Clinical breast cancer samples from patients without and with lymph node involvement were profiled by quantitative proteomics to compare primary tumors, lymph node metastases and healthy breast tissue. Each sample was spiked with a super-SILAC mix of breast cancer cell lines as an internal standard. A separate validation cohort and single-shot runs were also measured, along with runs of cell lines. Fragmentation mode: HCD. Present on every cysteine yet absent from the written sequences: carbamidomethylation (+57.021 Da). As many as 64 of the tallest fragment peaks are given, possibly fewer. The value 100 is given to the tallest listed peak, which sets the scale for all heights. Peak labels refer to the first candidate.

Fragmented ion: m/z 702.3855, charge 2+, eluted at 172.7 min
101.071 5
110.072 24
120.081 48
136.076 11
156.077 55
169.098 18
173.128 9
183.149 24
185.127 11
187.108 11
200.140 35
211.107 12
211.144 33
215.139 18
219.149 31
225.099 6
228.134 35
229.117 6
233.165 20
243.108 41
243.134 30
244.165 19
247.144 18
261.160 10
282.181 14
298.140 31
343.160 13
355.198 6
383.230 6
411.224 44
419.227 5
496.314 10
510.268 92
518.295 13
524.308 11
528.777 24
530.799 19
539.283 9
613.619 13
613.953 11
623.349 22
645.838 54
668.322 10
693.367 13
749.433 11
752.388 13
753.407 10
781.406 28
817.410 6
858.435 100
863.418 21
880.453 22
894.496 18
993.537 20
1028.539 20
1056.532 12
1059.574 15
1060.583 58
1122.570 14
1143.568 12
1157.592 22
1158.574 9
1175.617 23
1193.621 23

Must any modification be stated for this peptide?
No reportable modification.

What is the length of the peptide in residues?
13 residues.

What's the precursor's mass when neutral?
Computed: 1402.756 Da. Method: (m/z − 1.00728) × 2.

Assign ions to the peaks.
156.077: y1 +H, 243.108: y2 +S, 510.268: y5 +PGL, 623.349: y6 +L, 752.388: y7 +E, 880.453: y8 +Q, 993.537: y9 +L, 1122.570: y10 +E, 1193.621: y11 +A, 645.838: y12^2 +P, 211.144: b2 +LP, 282.181: b3 +A, 411.224: b4 +E, 524.308: b5 +L, 781.406: b7 +QE, 894.496: b8 +L, 225.099: y2-18, 863.418: y8-17, 1175.617: y11-18, 183.149: a2, 383.230: a4, 496.314: a5, 693.367: precursor-18^2, 169.098: int(PA), 215.139: int(EL-28), 243.134: int(EL), 298.140: int(PAE), 355.198: int(PGLS), 539.283: int(PAELQ), 668.322: int(PAELQE), 101.071: immonium Q, 110.072: immonium H

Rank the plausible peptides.
LPAELQELPGLSH
How sure: 0.99
Runners-up: none found

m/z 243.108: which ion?
The ion at m/z 243.108 is y2, corresponding to the last 2 residues (SH), charge 1+.

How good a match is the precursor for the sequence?
The calculated value is m/z 702.3801, and the resulting error is +7.7 ppm.

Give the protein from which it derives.
DNA repair nuclease/redox regulator APEX1 (APEX1, P27695), residues 104 to 116.

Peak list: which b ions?
b2, b3, b4, b5, b7 and b8.